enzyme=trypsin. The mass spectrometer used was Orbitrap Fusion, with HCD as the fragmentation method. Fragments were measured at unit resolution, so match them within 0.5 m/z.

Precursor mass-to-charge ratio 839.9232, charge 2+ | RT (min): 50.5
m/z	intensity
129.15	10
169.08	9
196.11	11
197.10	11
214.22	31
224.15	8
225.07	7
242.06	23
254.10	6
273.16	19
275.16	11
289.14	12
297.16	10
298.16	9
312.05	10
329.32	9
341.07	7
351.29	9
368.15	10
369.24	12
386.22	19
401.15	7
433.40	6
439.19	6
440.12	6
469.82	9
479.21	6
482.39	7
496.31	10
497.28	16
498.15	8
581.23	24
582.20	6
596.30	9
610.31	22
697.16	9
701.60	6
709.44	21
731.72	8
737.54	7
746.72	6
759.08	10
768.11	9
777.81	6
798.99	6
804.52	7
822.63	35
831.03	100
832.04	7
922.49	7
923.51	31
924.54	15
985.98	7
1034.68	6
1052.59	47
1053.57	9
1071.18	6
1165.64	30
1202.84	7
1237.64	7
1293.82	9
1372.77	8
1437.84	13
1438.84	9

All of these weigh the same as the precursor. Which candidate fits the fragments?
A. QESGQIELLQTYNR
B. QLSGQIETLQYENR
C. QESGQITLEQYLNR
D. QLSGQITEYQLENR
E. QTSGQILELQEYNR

Selected: B, QLSGQIETLQYENR.

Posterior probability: 0.99
Fragment matches: 831.03 is p-H2O²⁺ | 1052.59 is y8 | 822.63 is y6 | 214.22 is a2 | 923.51 is y7 | 1165.64 is y9 | 581.23 is y4 | 242.06 is b2 | 610.31 is b6-NH3 | 709.44 is y5 | 386.22 is b4 | 497.28 is b5-NH3 | 924.54 is y7 isotope | 1437.84 is y12 | 369.24 is b4-NH3 | 289.14 is y2 | 496.31 is b5-H2O | 312.05 is b3-NH3 | 368.15 is b4-H2O | 1438.84 is y12 isotope | 329.32 is b3 | 1293.82 is y10 | 1053.57 is y8 isotope | 1372.77 is b12-H2O | 224.15 is b2-H2O | 401.15 is y3-NH3 | 804.52 is y6-H2O | 1034.68 is y8-H2O | 582.20 is y4 isotope